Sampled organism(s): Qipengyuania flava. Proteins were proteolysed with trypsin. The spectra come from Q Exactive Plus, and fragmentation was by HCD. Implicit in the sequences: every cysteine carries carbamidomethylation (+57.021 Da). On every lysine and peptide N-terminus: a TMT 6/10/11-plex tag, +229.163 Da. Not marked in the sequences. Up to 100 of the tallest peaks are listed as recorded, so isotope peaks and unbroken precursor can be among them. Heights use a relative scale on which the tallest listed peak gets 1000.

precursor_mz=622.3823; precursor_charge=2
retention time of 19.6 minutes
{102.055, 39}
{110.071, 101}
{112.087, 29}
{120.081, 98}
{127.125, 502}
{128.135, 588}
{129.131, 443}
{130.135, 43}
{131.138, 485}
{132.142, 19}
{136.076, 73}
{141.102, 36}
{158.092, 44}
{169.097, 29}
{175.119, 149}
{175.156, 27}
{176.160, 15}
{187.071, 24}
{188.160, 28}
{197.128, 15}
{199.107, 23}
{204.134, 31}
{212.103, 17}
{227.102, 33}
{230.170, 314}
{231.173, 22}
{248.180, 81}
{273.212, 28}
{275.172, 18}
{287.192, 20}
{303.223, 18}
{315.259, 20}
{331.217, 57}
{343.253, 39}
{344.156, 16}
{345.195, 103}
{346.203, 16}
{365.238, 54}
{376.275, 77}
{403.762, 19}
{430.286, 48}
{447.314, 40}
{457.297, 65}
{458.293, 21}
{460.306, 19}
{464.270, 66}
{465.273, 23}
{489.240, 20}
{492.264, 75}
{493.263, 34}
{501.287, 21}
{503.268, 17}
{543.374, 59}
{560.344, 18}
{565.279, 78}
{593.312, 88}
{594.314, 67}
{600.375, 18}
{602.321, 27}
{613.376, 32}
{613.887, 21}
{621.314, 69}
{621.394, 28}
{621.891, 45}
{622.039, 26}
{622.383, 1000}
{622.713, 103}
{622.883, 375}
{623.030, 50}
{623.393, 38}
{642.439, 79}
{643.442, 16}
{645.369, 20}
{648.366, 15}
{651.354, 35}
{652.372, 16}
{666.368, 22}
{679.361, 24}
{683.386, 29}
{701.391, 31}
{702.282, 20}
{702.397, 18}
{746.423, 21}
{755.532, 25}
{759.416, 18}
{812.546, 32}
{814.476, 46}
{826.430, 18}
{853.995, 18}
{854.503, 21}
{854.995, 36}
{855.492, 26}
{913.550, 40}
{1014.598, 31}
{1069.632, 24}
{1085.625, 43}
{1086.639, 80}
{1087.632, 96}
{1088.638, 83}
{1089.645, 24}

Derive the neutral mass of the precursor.
1242.750 Da; that is (m/z − 1.00728) times 2.

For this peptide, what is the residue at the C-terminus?
That is arginine (R).

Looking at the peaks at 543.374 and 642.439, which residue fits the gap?
The gap comes to 99.065. The residue that fits is valine (V), residue mass 99.068.

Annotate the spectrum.
175.119: y1; 489.240: y5; 602.321: y6; 701.391: y7; 814.476: y8; 913.550: y9; 331.217: b1; 430.286: b2; 543.374: b3; 642.439: b4; 812.546: b6; 1069.632: b9; 158.092: y1-NH3; 344.156: y3-NH3; 683.386: y7-H2O; 303.223: a1; 613.376: precursor-H2O(2+); 622.383: precursor(2+); 102.055: Imm-E; 112.087: Imm-R-NH3; 230.170: whole tag; 127.125: reporter ion; 128.135: reporter ion; 129.131: reporter ion; 130.135: reporter ion; 131.138: reporter ion; 132.142: reporter ion iso1; 231.173: whole tag iso1; 622.883: precursor(2+) iso1; 643.442: b4 iso1; 702.397: y7 iso1

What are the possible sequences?
TVLVLGAGER
P(correct): 0.99

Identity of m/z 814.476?
For m/z 814.476, the assignment is y8: the last 8 residues (LVLGAGER), charge 1+.

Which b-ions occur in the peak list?
b1, b2, b3, b4, b6 and b9.

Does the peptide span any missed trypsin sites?
None present.